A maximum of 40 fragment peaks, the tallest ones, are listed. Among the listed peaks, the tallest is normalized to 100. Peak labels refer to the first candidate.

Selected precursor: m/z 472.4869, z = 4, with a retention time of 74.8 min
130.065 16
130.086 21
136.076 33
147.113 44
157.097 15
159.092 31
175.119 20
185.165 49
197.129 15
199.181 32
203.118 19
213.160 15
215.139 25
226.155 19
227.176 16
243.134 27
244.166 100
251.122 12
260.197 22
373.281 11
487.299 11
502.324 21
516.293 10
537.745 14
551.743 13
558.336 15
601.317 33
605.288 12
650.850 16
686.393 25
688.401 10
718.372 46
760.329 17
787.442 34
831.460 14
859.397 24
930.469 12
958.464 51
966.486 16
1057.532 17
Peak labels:
147.11 → y1 +K
260.20 → y2 +I
373.28 → y3 +I
502.32 → y4 +E
688.40 → y5 +W
551.74 → b10++
130.09 → y1-NH3
136.08 → Imm-Y
159.09 → Imm-W
ID: AAEHDKTGEYPWEIIK (confidence 90%)
Modified residues: none; Chemical formula: C86H127N21O27; Error: -1.3 ppm; Species: Nematostella vectensis; Neutral mass: 1885.918 Da

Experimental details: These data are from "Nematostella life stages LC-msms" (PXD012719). Species: Nematostella vectensis. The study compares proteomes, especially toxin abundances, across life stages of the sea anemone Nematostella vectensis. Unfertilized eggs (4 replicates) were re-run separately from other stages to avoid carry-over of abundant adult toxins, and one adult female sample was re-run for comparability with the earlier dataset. Peptides were generated by digestion with trypsin. Instrument: Q Exactive, HCD.